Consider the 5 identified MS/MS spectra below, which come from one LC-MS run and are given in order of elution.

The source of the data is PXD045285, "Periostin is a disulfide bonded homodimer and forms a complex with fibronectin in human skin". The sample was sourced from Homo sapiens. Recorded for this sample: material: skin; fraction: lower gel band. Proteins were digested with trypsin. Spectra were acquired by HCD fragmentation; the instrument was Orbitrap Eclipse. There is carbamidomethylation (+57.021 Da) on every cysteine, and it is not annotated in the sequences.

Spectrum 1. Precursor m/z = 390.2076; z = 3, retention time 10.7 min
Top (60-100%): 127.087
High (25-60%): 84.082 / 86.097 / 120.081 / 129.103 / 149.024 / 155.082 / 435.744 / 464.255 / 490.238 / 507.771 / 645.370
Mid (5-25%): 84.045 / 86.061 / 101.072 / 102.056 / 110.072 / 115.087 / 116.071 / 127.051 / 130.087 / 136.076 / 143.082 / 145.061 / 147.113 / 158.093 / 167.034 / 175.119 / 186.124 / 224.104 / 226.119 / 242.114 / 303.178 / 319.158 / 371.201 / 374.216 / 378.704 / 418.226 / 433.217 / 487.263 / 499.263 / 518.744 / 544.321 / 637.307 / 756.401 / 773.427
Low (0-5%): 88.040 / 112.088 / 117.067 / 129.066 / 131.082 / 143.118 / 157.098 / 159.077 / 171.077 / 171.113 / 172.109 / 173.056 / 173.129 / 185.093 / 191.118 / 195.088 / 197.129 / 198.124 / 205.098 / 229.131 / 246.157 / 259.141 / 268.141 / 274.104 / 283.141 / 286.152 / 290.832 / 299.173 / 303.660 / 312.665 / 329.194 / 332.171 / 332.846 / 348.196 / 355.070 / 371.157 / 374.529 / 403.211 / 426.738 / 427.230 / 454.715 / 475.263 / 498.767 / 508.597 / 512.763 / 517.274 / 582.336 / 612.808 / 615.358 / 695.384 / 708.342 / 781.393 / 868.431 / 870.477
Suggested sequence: GPSGPQGIRGDK
Confidence: 0.99
Precursor error: +1.1 ppm; Matched intensity: 51%; Neutral mass: 1167.601 Da
Matched peaks: 147.113 y1, 475.263 y4, 645.370 y6, 773.427 y7, 870.477 y8, 435.744 y8 2+, 464.255 y9 2+, 507.771 y10 2+, 371.201 y11 3+, 155.082 b2, 242.114 b3, 129.103 y1-H2O, 130.087 y1-NH3, 229.131 y4-H2O 2+, 756.401 y7-NH3, 378.704 y7-NH3 2+, 426.738 y8-H2O 2+, 427.230 y8-NH3 2+, 498.767 y10-H2O 2+, 499.263 y10-NH3 2+, 224.104 b3-H2O, 127.087 a2, 283.141 internal GPQ, 299.173 internal QGI, 84.045 Imm-Q-NH3, 84.082 Imm-K-NH3, 86.097 Imm-L/I, 88.040 Imm-D, 101.072 Imm-Q, 112.088 Imm-R-NH3

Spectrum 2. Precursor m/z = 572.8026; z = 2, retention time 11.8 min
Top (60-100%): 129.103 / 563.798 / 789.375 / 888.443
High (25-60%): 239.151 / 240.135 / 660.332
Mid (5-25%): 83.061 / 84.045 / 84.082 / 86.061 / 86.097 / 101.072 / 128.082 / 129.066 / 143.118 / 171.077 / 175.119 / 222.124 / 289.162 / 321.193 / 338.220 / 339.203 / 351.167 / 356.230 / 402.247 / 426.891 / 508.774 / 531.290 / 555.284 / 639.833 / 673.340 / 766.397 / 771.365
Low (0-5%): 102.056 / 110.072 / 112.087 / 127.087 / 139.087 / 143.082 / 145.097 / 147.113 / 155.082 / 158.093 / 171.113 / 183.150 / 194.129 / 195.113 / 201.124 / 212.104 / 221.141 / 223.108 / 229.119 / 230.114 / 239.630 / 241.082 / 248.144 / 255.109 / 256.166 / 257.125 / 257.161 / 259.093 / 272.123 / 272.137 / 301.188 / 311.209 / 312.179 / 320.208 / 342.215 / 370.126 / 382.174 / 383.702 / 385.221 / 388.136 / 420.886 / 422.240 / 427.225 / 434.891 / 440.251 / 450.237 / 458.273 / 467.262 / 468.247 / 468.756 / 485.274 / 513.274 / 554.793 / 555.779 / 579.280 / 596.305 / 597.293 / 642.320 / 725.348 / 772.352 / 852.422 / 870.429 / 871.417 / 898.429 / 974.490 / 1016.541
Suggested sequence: QKVEEELNR
Confidence: 0.99
Precursor error: +2.0 ppm; Matched intensity: 68%; Neutral mass: 1143.591 Da
Matched peaks: 175.119 y1, 289.162 y2, 402.247 y3, 531.290 y4, 660.332 y5, 789.375 y6, 888.443 y7, 1016.541 y8, 508.774 y8 2+, 257.161 b2, 356.230 b3, 485.274 b4, 158.093 y1-NH3, 272.137 y2-NH3, 385.221 y3-NH3, 513.274 y4-H2O, 642.320 y5-H2O, 771.365 y6-H2O, 772.352 y6-NH3, 870.429 y7-H2O, 871.417 y7-NH3, 239.151 b2-H2O, 240.135 b2-NH3, 338.220 b3-H2O, 339.203 b3-NH3, 467.262 b4-H2O, 468.247 b4-NH3, 596.305 b5-H2O, 597.293 b5-NH3, 725.348 b6-H2O, 101.072 a1, 563.798 p-H2O 2+, 201.124 internal VE-CO, 229.119 internal VE, 241.082 internal EE-H2O, 259.093 internal EE, 370.126 internal EEE-H2O, 388.136 internal EEE, 84.045 Imm-E-H2O, 84.082 Imm-K-NH3, 86.097 Imm-L/I, 102.056 Imm-E, 112.087 Imm-R-NH3

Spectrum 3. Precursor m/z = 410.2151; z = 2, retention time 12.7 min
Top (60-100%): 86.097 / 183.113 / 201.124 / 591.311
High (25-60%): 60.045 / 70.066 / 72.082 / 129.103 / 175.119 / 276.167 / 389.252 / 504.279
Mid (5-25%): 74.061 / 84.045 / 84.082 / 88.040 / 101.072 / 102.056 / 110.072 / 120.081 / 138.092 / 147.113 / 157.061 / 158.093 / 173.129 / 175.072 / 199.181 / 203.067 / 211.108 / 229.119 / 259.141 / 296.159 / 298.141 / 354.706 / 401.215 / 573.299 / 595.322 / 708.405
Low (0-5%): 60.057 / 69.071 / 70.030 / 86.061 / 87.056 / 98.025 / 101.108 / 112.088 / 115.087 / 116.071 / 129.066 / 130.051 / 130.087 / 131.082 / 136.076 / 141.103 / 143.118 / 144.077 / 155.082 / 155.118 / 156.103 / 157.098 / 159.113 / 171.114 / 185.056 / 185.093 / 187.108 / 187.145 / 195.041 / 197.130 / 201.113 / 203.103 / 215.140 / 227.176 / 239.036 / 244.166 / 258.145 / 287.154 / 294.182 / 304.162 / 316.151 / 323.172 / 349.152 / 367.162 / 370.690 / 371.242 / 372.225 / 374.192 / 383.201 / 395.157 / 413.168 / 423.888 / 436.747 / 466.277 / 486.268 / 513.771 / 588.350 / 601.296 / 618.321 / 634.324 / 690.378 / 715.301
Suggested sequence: EVSDLTR
Confidence: 0.99
Precursor error: +2.7 ppm; Matched intensity: 61%; Neutral mass: 818.416 Da
Matched peaks: 175.119 y1, 276.167 y2, 389.252 y3, 504.279 y4, 591.311 y5, 296.159 y5 2+, 690.378 y6, 229.119 b2, 316.151 b3, 158.093 y1-NH3, 259.141 y2-NH3, 371.242 y3-H2O, 372.225 y3-NH3, 486.268 y4-H2O, 573.299 y5-H2O, 287.154 y5-H2O 2+, 211.108 b2-H2O, 298.141 b3-H2O, 413.168 b4-H2O, 102.056 a1, 201.124 a2, 159.113 internal VS-CO, 175.072 internal SD-CO, 185.056 internal SD-H2O, 187.108 internal VS, 187.145 internal LT-CO, 197.130 internal LT-H2O, 203.067 internal SD, 215.140 internal LT, 60.045 Imm-S, 72.082 Imm-V, 74.061 Imm-T, 84.045 Imm-E-H2O, 86.097 Imm-L/I, 88.040 Imm-D, 112.088 Imm-R-NH3

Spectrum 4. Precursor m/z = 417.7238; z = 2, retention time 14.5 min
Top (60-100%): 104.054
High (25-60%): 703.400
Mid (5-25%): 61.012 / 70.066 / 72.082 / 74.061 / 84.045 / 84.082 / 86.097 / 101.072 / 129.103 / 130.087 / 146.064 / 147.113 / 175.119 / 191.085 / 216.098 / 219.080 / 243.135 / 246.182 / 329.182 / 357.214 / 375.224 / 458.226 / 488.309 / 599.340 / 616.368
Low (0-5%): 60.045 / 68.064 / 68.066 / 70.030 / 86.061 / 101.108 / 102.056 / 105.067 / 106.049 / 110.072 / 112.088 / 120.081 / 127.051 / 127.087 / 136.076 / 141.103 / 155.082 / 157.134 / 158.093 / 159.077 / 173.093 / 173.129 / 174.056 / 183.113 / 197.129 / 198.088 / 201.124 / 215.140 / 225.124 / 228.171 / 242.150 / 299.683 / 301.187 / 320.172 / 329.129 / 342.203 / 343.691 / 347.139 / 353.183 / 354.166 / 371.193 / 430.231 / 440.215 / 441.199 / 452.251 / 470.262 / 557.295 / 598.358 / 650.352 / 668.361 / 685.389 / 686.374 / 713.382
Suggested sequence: MSQLEVK
Confidence: 0.99
Precursor error: +1.6 ppm; Matched intensity: 79%; Neutral mass: 833.433 Da
Matched peaks: 147.113 y1, 246.182 y2, 375.224 y3, 488.309 y4, 616.368 y5, 703.400 y6, 219.080 b2, 347.139 b3, 129.103 y1-H2O, 130.087 y1-NH3, 228.171 y2-H2O, 357.214 y3-H2O, 598.358 y5-H2O, 599.340 y5-NH3, 299.683 y5-H2O 2+, 685.389 y6-H2O, 686.374 y6-NH3, 343.691 y6-NH3 2+, 329.129 b3-H2O, 191.085 a2, 198.088 internal SQ-H2O, 215.140 internal LE-CO, 216.098 internal SQ, 225.124 internal LE-H2O, 242.150 internal QL, 243.135 internal LE, 329.182 internal SQL, 342.203 internal LEV, 353.183 internal QLE-H2O, 371.193 internal QLE, 458.226 internal SQLE, 470.262 internal QLEV, 60.045 Imm-S, 72.082 Imm-V, 84.045 Imm-E-H2O, 84.082 Imm-K-NH3, 86.097 Imm-L/I, 101.072 Imm-Q, 101.108 Imm-K, 102.056 Imm-E, 104.054 Imm-M

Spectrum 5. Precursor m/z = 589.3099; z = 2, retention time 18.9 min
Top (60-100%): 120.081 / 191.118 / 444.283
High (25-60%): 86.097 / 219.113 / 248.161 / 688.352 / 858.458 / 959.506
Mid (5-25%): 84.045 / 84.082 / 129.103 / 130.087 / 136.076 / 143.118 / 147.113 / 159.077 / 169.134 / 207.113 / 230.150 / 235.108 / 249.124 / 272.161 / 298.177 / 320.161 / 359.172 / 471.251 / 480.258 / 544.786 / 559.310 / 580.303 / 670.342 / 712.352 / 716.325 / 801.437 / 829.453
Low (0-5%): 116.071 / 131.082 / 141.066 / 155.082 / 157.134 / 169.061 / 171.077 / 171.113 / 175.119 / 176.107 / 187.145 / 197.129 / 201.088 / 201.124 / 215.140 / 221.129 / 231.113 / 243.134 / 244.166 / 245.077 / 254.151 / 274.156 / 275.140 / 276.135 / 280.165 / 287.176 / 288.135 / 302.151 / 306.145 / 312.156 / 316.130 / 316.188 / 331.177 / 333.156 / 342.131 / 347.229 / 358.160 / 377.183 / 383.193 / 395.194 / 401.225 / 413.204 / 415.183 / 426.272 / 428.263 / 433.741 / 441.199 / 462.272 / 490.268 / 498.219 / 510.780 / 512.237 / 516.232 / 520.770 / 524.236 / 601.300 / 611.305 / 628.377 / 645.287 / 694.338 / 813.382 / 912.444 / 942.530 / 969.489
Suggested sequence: AFTGIEDPVTK
Confidence: 0.99
Precursor error: +2.2 ppm; Matched intensity: 87%; Neutral mass: 1176.605 Da
Matched peaks: 147.113 y1, 248.161 y2, 347.229 y3, 444.283 y4, 559.310 y5, 688.352 y6, 801.437 y7, 401.225 y7 2+, 858.458 y8, 959.506 y9, 480.258 y9 2+, 219.113 b2, 320.161 b3, 377.183 b4, 490.268 b5, 129.103 y1-H2O, 130.087 y1-NH3, 230.150 y2-H2O, 426.272 y4-H2O, 670.342 y6-H2O, 471.251 y9-H2O 2+, 544.786 y10-H2O 2+, 302.151 b3-H2O, 359.172 b4-H2O, 601.300 b6-H2O, 716.325 b7-H2O, 813.382 b8-H2O, 912.444 b9-H2O, 191.118 a2, 462.272 a5, 580.303 p-H2O 2+, 131.082 internal TG-CO, 141.066 internal TG-H2O, 143.118 internal GI-CO, 159.077 internal TG, 169.134 internal PV-CO, 171.113 internal GI, 197.129 internal PV, 201.124 internal VT, 215.140 internal IE-CO, 221.129 internal FT-CO, 231.113 internal FT-H2O, 243.134 internal IE, 245.077 internal ED, 249.124 internal FT, 254.151 internal TGI-H2O, 272.161 internal TGI, 280.165 internal PVT-H2O, 288.135 internal FTG-H2O, 298.177 internal PVT, 306.145 internal FTG, 312.156 internal DPV, 342.131 internal EDP, 358.160 internal IED, 413.204 internal DPVT, 415.183 internal GIED, 441.199 internal EDPV, 84.045 Imm-E-H2O, 84.082 Imm-K-NH3, 86.097 Imm-L/I, 120.081 Imm-F